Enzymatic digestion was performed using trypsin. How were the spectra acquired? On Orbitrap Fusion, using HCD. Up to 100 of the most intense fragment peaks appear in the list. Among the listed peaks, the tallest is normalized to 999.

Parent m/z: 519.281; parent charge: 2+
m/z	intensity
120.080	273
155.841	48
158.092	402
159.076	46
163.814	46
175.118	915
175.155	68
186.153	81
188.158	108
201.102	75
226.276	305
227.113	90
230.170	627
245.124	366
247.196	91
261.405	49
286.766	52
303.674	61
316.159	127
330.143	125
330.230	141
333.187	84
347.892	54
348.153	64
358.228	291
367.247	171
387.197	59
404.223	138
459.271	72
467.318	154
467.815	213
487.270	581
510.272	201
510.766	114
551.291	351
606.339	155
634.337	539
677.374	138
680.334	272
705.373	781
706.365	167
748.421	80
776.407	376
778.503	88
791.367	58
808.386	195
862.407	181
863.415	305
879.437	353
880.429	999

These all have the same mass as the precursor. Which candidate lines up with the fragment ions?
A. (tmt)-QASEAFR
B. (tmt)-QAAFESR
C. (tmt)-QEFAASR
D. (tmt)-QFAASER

(tmt)-QEFAASR, listed as C.

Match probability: 99%
Peak identities: 120.080 = imm F; 158.092 = y1-NH3; 159.076 = internal-AS; 175.118 = y1; 230.170 = intact tag; 245.124 = y2-NH3; 316.159 = y3-NH3; 330.143 = internal-EFA-H2O; 330.230 = a1; 333.187 = y3; 348.153 = internal-EFA; 358.228 = b1; 387.197 = y4-NH3; 404.223 = y4; 459.271 = a2; 487.270 = b2; 510.272 = parent-H2O^2; 510.766 = parent-NH3^2; 551.291 = y5; 606.339 = a3; 634.337 = b3; 680.334 = y6; 705.373 = b4; 748.421 = a5; 776.407 = b5